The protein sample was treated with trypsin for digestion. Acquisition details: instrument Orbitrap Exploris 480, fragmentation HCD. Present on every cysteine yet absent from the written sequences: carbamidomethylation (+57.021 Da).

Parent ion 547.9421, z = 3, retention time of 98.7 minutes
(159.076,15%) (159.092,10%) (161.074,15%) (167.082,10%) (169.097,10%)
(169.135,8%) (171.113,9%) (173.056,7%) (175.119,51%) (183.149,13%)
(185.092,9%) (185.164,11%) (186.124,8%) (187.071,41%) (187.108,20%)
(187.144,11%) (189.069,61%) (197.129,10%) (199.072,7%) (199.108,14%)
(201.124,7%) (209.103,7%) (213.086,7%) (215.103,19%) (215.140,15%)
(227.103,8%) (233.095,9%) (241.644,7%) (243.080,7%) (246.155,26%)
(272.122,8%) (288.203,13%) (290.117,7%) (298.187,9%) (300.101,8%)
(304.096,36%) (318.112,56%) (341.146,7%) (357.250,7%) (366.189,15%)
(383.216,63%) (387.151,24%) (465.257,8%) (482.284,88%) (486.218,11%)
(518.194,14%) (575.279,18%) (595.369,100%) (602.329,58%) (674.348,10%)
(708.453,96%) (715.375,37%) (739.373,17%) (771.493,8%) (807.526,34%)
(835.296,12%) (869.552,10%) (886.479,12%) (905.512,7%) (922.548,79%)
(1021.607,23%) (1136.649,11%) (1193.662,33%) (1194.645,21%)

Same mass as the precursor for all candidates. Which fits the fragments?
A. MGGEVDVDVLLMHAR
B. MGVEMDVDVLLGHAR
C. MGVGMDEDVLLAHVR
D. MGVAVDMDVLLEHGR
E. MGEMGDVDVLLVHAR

E, which is MGEMGDVDVLLVHAR.

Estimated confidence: very strong
Explained peaks: 159.076 internal-GE-CO; 161.074 a2; 173.056 internal-GD; 175.119 y1; 187.071 internal-GE; 187.108 internal-DV-CO; 189.069 b2; 209.103 internal-HA; 215.103 internal-DV; 241.644 y4^2; 246.155 y2; 272.122 internal-GDV; 290.117 a3; 298.187 y5^2; 300.101 b3-H2O; 304.096 internal-MGD; 318.112 b3; 366.189 y3-NH3; 383.216 y3; 387.151 internal-GDVD; 465.257 y4-NH3; 482.284 y4; 595.369 y5; 708.453 y6; 807.526 y7; 835.296 b8; 905.512 y8-NH3; 922.548 y8; 1021.607 y9; 1136.649 y10; 1193.662 y11